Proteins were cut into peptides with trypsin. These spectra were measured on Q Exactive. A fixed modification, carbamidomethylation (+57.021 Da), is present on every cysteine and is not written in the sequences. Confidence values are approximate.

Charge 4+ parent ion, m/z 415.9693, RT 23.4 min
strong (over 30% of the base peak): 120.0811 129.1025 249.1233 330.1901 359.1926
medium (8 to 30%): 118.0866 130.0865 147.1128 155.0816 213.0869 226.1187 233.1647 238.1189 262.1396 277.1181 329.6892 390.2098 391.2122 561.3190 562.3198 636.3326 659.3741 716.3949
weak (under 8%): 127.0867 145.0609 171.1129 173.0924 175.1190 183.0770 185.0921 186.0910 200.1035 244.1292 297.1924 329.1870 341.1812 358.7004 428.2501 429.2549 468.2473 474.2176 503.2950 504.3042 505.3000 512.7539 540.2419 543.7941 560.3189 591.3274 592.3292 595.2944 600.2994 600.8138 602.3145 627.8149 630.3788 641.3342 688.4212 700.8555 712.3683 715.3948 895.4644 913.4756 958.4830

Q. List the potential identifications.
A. IFEANKDQLKDPDK (99%)

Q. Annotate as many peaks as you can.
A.
  120.0811 imm(F)
  129.1025 y1-18
  130.0865 y1-17
  147.1128 y1
  185.0921 int DP-28
  213.0869 int DP
  233.1647 a2
  244.1292 y2-18
  249.1233 int FE-28
  262.1396 y2
  277.1181 int FE
  341.1812 y3-18
  359.1926 y3
  474.2176 y4
  543.7941 y9^2
  600.8138 y10^2
  602.3145 y5
  627.8149 y11-17^2
  636.3326 y11^2
  700.8555 y12^2
  715.3948 y6
  958.4830 y8

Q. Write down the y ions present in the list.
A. y1, y2, y3, y4, y5, y6, y8, y9, y10, y11 and y12.